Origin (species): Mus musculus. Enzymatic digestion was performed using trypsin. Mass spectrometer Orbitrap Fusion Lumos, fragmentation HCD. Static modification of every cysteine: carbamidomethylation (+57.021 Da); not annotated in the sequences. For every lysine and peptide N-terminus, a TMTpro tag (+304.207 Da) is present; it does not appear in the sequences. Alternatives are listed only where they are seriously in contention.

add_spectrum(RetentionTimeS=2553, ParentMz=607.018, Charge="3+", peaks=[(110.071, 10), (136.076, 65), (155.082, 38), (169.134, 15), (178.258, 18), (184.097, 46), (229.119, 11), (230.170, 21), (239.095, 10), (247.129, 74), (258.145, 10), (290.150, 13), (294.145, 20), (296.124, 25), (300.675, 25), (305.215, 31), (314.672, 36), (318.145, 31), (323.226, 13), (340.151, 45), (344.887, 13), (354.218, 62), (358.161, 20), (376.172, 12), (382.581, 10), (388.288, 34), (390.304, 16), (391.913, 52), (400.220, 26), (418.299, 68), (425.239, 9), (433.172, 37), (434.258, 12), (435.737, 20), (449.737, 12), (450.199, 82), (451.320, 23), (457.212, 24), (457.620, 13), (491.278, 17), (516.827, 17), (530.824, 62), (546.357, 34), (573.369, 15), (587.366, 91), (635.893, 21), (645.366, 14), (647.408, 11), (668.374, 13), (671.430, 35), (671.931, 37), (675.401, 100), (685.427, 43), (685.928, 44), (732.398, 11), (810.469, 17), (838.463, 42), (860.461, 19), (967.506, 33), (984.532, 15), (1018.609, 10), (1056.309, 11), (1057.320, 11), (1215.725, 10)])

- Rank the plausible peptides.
  1. EGHKLPVPGYN (confidence 0.99)

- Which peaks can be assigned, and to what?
  H immonium (110.071), Y immonium (136.076), y2 (296.124), tag ion (305.215), b3^2 (314.672), PGY internal (318.145), y4-17 (433.172), b1 (434.258), y4 (450.199), b2 (491.278), b4^2 (530.824), b5^2 (587.366), b6^2 (635.893), b7^2 (685.427), b7^2 M+1 (685.928)

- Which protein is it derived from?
  Cytochrome c oxidase assembly protein COX11, mitochondrial (Cox11, Q6P8I6), residues 265 to 275.